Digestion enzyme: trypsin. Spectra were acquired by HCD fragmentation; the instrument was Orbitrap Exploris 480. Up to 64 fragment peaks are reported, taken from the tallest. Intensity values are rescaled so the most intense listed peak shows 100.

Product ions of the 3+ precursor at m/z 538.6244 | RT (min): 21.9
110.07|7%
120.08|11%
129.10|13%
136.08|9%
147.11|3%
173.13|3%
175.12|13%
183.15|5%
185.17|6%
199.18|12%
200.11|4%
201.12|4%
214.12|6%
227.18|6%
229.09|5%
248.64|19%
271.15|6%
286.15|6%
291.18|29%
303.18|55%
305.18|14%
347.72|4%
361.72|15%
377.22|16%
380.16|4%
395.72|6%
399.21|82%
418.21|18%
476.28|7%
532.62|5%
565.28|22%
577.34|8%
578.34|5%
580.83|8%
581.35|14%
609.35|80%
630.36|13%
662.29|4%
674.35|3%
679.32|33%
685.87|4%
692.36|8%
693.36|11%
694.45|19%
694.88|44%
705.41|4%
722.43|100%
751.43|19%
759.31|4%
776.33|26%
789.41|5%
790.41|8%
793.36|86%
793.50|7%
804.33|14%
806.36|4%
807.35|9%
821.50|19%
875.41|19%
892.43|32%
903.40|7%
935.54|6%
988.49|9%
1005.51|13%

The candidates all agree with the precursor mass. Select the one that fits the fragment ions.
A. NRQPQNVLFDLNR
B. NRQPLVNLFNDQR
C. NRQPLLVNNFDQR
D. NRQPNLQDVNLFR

C, peptide NRQPLLVNNFDQR. Per candidate, the matched b and y ions number 5 for A, 12 for B, 18 for C and 5 for D.

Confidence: 99%
Peak identities: 175.12 is y1; 303.18 is y2; 418.21 is y3; 565.28 is y4; 679.32 is y5; 793.36 is y6; 892.43 is y7; 1005.51 is y8; 271.15 is b2; 399.21 is b3; 200.11 is b3++; 248.64 is b4++; 609.35 is b5; 305.18 is b5++; 722.43 is b6; 361.72 is b6++; 821.50 is b7; 935.54 is b8; 286.15 is y2-NH3; 662.29 is y5-NH3; 776.33 is y6-NH3; 875.41 is y7-NH3; 988.49 is y8-NH3; 705.41 is b6-NH3; 581.35 is a5; 532.62 is precursor-H2O+++; 199.18 is int. LL-CO; 214.12 is int. VN; 227.18 is int. LL; 229.09 is int. NN; 120.08 is immonium F